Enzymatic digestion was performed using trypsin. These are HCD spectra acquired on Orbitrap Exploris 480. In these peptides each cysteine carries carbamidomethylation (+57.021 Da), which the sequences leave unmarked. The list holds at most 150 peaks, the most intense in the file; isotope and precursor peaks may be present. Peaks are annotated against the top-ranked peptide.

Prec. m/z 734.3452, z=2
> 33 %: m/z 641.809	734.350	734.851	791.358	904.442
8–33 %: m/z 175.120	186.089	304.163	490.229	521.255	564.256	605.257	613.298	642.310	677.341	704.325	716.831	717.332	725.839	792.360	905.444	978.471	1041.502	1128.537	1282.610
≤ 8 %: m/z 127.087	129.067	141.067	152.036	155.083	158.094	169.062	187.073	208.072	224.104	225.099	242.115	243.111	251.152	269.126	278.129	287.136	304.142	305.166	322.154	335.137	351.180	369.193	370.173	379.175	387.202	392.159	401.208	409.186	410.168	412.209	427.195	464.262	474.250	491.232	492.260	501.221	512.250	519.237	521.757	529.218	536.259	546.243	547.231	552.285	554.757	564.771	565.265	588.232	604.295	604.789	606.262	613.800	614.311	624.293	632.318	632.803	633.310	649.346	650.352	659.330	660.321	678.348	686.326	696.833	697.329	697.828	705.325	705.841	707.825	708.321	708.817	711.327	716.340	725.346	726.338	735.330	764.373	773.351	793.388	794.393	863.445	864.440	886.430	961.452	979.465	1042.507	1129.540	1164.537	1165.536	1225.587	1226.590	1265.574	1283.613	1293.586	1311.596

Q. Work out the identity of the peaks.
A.
internal GP-CO	127.087
internal GP	155.083
a2	158.094
b2-NH3	169.062
y1	175.120
b2	186.089
internal GE	187.073
internal GPS-H2O	224.104
b3-H2O	225.099
internal GPS	242.115
b3	243.111
internal HL	251.152
y2-NH3	287.136
y2	304.163
y2+i	305.166
b4-H2O	322.154
internal QGPS	370.173
internal GPSH	379.175
b5-H2O	409.186
b5-NH3	410.168
b5	427.195
y4	490.229
y4+i	491.232
y9-H2O²⁺	512.250
y9²⁺	521.255
y9²⁺+i	521.757
a6	536.259
b6-H2O	546.243
b6-NH3	547.231
b6	564.256
y10²⁺	564.771
y5-NH3	588.232
y11-H2O²⁺	604.295
y11-NH3²⁺	604.789
y5	605.257
y5+i	606.262
y11²⁺	613.298
y11²⁺+i	613.800
y12-H2O²⁺	632.803
y12-H2O²⁺+i	633.310
y12²⁺	641.809
y12²⁺+i	642.310
a7	649.346
a7+i	650.352
b7-H2O	659.330
b7-NH3	660.321
b7	677.341
b7+i	678.348
y13-H2O²⁺	696.833
y13-NH3²⁺	697.329
y13-NH3²⁺+i	697.828
y6	704.325
y6+i	705.325
y13²⁺	705.841
prec-H2O²⁺	725.346
prec-NH3²⁺	725.839
prec-NH3²⁺+i	726.338
prec²⁺	734.350
prec²⁺+i	734.851
b8	764.373
y7-H2O	773.351
y7	791.358
y7+i	792.360
b9	863.445
y8-H2O	886.430
y8	904.442
y8+i	905.444
b10-NH3	961.452
b10	978.471
y9	1041.502
y9+i	1042.507
y10	1128.537
y10+i	1129.540
b12	1164.537
b12+i	1165.536
y11	1225.587
y11+i	1226.590
y12-NH3	1265.574
y12	1282.610
y12+i	1283.613
b13	1293.586

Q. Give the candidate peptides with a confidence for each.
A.
1) GQGPSHLSVDGEER (firm)

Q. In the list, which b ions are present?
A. b2, b3, b5, b6, b7, b8, b9, b10, b12 and b13.

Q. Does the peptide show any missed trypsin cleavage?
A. None.

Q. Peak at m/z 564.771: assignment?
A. That's y10²⁺ at m/z 564.771, in other words the last 10 residues (SHLSVDGEER), charge 2+.

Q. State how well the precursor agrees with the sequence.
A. The calculated m/z equals 734.3448; accordingly, the error equals +0.6 ppm.